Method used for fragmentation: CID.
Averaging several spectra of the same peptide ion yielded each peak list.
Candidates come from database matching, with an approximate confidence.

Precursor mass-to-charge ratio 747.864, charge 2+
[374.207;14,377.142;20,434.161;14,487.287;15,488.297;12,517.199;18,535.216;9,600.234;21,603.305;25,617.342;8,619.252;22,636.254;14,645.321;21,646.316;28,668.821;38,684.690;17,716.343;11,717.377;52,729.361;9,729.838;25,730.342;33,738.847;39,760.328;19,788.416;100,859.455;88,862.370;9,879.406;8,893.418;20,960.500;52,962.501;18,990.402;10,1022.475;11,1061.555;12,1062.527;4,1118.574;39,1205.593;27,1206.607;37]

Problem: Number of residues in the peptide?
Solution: Length: 16 residues.

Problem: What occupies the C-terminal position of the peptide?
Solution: Arginine, symbol R.

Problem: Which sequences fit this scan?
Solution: {"ASMSGTTAATELGAAR": "99%"}

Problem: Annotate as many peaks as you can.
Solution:
  374.207 y4
  377.142 b4
  434.161 b5
  487.287 y5
  517.199 b6-H2O
  535.216 b6
  603.305 y13 2+
  636.254 b7
  668.821 y14 2+
  717.377 y7
  738.847 precursor-H2O 2+
  760.328 b9-H2O
  788.416 y8
  859.455 y9
  879.406 b10
  960.500 y10
  990.402 b11-H2O
  1061.555 y11
  1118.574 y12
  1205.593 y13
  1206.607 y13 isotope

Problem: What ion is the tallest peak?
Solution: That's y8 at m/z 788.416, in other words the last 8 residues (ATELGAAR), charge 1+.

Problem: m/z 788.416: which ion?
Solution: Ion y8 is the peak at m/z 788.416: the last 8 residues (ATELGAAR), charge 1+.